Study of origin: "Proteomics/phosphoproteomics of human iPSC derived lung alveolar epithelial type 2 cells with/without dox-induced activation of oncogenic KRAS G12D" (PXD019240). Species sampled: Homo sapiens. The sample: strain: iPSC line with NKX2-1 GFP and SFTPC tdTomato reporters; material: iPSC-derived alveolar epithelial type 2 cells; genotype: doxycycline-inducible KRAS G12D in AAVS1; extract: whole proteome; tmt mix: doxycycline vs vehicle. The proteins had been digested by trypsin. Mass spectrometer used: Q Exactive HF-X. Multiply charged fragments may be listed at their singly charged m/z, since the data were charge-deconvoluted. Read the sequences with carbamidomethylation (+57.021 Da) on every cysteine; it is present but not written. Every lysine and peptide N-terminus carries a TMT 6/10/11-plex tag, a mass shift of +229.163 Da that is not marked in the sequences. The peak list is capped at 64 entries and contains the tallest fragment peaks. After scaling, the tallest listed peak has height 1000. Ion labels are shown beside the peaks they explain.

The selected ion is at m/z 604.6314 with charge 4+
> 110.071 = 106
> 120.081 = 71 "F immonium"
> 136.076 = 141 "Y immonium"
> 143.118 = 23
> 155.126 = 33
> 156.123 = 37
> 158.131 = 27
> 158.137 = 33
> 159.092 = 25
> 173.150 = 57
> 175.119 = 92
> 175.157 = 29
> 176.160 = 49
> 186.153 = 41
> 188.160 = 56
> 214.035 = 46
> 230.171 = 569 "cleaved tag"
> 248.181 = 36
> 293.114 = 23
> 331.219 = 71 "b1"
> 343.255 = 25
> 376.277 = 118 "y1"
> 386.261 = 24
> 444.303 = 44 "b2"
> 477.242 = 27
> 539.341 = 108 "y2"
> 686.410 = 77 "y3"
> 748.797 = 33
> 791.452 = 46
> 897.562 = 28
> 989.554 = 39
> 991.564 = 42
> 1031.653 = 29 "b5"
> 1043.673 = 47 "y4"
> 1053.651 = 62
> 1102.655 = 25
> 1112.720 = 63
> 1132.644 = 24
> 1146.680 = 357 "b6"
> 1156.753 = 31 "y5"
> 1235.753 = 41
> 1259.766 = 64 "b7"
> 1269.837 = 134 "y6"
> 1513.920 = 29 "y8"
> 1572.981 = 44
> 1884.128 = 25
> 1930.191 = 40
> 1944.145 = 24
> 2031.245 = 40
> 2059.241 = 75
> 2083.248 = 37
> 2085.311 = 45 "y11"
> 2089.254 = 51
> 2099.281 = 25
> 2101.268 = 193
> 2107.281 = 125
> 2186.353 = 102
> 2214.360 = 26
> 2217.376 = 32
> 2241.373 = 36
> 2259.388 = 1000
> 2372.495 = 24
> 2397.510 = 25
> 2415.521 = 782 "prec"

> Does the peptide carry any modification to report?
Nope.

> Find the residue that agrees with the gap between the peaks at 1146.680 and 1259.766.
With a residue mass of 113.084, leucine or isoleucine (L/I) matches the gap of 113.086.

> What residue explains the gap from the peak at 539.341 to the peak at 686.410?
Subtraction gives 147.069, which matches the residue mass of phenylalanine (F) (147.068).

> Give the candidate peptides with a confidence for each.
TLTKEDIIKFYK 0.99

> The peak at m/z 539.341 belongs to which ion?
You are looking at y2 at m/z 539.341, which corresponds to the last 2 residues (YK), charge 1+.